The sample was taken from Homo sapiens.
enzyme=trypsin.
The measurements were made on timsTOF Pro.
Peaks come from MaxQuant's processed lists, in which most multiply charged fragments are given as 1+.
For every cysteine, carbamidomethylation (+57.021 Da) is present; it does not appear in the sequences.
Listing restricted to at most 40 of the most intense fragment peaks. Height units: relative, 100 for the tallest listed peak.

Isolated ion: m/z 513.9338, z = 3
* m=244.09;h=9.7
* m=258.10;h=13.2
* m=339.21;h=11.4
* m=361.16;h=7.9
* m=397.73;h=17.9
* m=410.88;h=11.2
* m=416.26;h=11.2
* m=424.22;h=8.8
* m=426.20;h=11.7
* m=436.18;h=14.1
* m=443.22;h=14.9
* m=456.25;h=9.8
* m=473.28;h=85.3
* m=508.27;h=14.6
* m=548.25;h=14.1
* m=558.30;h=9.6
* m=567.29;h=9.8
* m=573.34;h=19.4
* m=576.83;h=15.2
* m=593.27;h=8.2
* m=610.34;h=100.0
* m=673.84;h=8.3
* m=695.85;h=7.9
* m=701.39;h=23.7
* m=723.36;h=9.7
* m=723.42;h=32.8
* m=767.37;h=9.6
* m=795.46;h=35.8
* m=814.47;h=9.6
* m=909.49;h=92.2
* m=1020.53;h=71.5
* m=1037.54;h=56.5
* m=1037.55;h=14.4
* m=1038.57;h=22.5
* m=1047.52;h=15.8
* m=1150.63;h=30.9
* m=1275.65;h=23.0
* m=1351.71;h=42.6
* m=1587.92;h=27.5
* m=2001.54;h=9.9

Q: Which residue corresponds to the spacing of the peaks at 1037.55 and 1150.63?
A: The observed gap, 113.08, agrees with the residue mass of leucine or isoleucine (L/I), 113.08.

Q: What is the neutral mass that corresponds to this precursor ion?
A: That works out to 1538.780 Da: (m/z − 1.00728) × 3.

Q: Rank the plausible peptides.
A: STSNIQDALHGQLR, probability 99%

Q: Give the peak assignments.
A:
416.26,y3
473.28,y4
610.34,y5
723.42,y6
397.73,y7^2+
909.49,y8
1037.55,y9
1150.63,y10
1351.71,y12
456.25,y4-NH3
1020.53,y9-NH3